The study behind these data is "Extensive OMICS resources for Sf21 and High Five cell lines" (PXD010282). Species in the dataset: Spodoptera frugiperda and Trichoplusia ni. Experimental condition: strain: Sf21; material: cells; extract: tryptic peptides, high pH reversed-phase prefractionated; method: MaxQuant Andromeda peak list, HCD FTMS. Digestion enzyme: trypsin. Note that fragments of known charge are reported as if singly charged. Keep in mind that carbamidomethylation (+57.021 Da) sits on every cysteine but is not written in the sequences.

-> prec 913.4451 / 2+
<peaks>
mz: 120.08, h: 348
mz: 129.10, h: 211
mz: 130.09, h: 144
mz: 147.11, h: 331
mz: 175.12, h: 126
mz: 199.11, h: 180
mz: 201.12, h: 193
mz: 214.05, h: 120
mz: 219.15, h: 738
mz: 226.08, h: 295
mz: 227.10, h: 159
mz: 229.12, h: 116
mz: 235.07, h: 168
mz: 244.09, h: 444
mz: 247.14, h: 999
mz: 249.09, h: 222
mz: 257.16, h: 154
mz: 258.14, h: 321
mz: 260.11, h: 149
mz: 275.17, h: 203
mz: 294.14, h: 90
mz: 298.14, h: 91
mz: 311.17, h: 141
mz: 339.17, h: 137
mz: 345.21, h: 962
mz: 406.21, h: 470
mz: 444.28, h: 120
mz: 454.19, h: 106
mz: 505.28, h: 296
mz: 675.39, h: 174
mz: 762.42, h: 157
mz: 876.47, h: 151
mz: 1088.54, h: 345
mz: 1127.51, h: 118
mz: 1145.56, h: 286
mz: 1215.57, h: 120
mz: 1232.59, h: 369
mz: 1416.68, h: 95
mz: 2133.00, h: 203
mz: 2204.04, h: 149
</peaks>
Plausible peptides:
* VFVTM(ox)SGPDNSGLVMQK (99%)
Chemical formula: C78H128N20O26S2
Calculated mass: 1824.8750 Da
Explained intensity: 65%
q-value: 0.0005
Protein: Translation initiation factor eIF2B subunit alpha (LOC118269579, A0A2H1VK25)
Protein positions: 151-167
Species: Spodoptera frugiperda
Observed mass: 1824.876 Da
Order taken from the database: V1-F2, V3-M5, P8-D9, G12-L13
Peak labels: F immonium at 120.08; y1-H2O+ at 129.10; y1-NH3+ at 130.09; y1+ at 147.11; internal-VT at 201.12; a2+ at 219.15; internal-M(ox)S at 235.07; b2+ at 247.14; internal-TM(ox) at 249.09; y2-H2O+ at 257.16; y2-NH3+ at 258.14; internal-MQ at 260.11; y2+ at 275.17; y3+ at 406.21; y4+ at 505.28; y6+ at 675.39; y7+ at 762.42; y8+ at 876.47; y10+ at 1088.54; y11+ at 1145.56; y12-NH3+ at 1215.57; y12+ at 1232.59; y14-CH4SO+ at 1416.68